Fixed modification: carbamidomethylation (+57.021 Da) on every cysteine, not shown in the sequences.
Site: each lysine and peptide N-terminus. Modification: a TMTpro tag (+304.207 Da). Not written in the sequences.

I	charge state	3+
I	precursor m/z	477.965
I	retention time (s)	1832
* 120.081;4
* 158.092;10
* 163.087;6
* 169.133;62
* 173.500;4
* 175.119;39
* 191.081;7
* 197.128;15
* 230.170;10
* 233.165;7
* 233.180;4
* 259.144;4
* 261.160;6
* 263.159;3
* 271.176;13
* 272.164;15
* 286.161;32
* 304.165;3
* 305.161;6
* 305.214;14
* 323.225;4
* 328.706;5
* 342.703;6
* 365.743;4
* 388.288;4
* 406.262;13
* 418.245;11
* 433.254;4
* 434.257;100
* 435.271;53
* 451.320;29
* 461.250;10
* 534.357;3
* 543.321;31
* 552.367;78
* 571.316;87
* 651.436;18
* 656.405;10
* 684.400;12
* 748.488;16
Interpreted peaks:
y1 +K: 451.320
y2 +T: 552.367
y3 +V: 651.436
y4 +P: 748.488
b1 +E: 434.257
b2 +H: 571.316
b2++: 286.161
b3 +L: 684.400
b3++: 342.703
y2-H2O: 534.357
y4-H2O++: 365.743
a1: 406.262
a2: 543.321
a3: 656.405
internal PV-CO: 169.133
internal PV: 197.128
whole tag: 305.214
Interpretation: EHLPVTK [99%]
Modified residues: only the fixed ones
Monoisotopic mass: 1430.8742 Da
Intensity explained: 69%
Cleavages seen: 6 of 6
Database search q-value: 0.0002
Protein match: Contactin associated protein family member 4 (Cntnap4, A0ABK0L7V6)
Protein positions: 793-799
Taxon: Rattus norvegicus
Observed mass: 1430.873 Da

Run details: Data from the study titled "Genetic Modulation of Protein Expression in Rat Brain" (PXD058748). The material is from Rattus norvegicus. The sample: material: whole brain. Digestion enzyme: trypsin. Spectra were acquired by HCD fragmentation; the instrument was Orbitrap Fusion.